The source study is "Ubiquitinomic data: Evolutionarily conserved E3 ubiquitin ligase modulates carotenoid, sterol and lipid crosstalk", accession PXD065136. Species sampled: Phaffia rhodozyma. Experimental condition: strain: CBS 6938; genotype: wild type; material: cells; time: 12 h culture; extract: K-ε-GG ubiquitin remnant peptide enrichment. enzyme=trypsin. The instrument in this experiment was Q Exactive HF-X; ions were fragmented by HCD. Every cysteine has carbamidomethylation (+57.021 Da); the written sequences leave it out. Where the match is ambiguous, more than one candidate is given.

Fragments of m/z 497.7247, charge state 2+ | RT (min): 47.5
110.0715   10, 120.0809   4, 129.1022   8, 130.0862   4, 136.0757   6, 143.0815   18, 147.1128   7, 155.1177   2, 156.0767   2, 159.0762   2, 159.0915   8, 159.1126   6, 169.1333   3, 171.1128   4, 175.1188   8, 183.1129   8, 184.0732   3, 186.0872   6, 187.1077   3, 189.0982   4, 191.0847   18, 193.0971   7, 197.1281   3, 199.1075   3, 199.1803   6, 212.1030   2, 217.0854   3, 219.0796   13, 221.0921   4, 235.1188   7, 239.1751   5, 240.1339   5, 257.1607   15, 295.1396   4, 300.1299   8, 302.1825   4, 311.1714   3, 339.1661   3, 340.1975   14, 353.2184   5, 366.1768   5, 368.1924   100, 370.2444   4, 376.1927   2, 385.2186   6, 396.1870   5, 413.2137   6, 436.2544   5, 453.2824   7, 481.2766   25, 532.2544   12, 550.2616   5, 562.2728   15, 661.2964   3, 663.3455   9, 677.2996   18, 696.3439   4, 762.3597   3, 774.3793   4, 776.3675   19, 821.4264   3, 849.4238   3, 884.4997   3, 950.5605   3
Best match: SMVDWNSR
Estimated confidence: 0.99
Mods: none | Molecular formula: C41H63N13O14S | Mass error: +1.0 ppm | Share of listed intensity explained: 20% | Bond coverage: 5 of 7 | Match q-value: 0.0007 | Organism: Phaffia rhodozyma | Residues the ladder does not order: S1-M2, N6-S7
Annotation: 175.1188 [y1]; 376.1927 [y3]; 562.2728 [y4]; 677.2996 [y5]; 776.3675 [y6]; 219.0796 [b2]; 191.0847 [a2]; 159.0915 [W immonium]